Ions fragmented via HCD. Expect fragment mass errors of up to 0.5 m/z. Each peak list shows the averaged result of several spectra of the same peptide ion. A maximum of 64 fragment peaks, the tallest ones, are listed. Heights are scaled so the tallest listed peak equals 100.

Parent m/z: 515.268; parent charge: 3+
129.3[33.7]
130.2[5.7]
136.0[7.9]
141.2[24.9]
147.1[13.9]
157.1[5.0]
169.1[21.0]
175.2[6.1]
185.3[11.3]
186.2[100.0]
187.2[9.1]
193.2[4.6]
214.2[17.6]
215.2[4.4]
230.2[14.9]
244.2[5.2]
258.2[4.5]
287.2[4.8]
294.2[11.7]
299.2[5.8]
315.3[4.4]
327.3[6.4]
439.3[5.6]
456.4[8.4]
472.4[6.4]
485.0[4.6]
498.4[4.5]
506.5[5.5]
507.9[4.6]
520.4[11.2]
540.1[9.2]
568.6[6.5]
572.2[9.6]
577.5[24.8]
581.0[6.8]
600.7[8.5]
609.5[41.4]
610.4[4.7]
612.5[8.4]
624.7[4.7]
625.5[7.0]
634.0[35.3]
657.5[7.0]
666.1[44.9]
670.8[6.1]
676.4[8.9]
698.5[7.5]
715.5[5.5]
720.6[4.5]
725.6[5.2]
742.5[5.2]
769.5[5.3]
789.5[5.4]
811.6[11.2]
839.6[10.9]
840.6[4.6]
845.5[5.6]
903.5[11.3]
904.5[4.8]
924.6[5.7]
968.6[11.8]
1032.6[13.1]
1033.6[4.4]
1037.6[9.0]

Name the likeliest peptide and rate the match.
NVLGQENLRPEM[+15.9949]K
Chance of being right: 99%

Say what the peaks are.
y1-H2O = 129.3; y1 = 147.1; a2 = 186.2; b2 = 214.2; y2 = 294.2; a3 = 299.2; b3 = 327.3; y4 = 520.4; y9++ = 581.0; y10++ = 609.5; y11++ = 666.1; y5 = 676.4; y12++ = 715.5; y6 = 789.5; y7 = 903.5; y7 13C = 904.5; y8 = 1032.6; y8 13C = 1033.6